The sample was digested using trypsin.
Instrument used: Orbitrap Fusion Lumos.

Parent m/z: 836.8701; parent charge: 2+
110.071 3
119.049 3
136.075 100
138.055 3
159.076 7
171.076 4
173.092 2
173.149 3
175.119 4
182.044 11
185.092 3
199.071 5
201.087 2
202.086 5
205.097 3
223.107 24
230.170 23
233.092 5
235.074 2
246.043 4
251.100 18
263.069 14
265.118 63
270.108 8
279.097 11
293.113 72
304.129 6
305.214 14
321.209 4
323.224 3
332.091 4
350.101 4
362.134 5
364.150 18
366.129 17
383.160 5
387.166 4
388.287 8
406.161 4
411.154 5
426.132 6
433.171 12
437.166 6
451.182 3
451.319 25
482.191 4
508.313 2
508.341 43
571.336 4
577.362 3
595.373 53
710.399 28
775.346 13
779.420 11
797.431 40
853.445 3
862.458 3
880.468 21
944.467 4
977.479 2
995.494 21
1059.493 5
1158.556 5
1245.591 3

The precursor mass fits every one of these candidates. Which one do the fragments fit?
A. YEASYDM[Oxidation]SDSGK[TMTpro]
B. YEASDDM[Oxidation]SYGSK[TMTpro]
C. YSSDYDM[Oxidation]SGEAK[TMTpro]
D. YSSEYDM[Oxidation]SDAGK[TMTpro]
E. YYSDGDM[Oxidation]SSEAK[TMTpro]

Answer: A
Number of matched b and y ions: 10 for A, 5 for B, 2 for C, 3 for D and 1 for E.

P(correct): 99%
Fragment annotation: y1 at 451.319, y2 at 508.341, y3 at 595.373, y4 at 710.399, y5 at 797.431, y6 at 944.467, y7 at 1059.493, b2 at 293.113, b3 at 364.150, b4 at 451.182, y3-H2O at 577.362, y5-H2O at 779.420, y6-CH4SO at 880.468, y7-CH4SO at 995.494, y8-CH4SO at 1158.556, y9-CH4SO at 1245.591, b4-H2O at 433.171, a2 at 265.118, int AS at 159.076, int EA-CO at 173.092, int EA at 201.087, int SY-CO at 223.107, int SY-H2O at 233.092, int M[Oxidation]S at 235.074, int SY at 251.100, int DM[Oxidation] at 263.069, int YD at 279.097, int DM[Oxidation]S-H2O at 332.091, int DM[Oxidation]S at 350.101, int SYD at 366.129, int YDM[Oxidation] at 426.132, int ASYD at 437.166, immonium Y at 136.075, tag ion at 305.214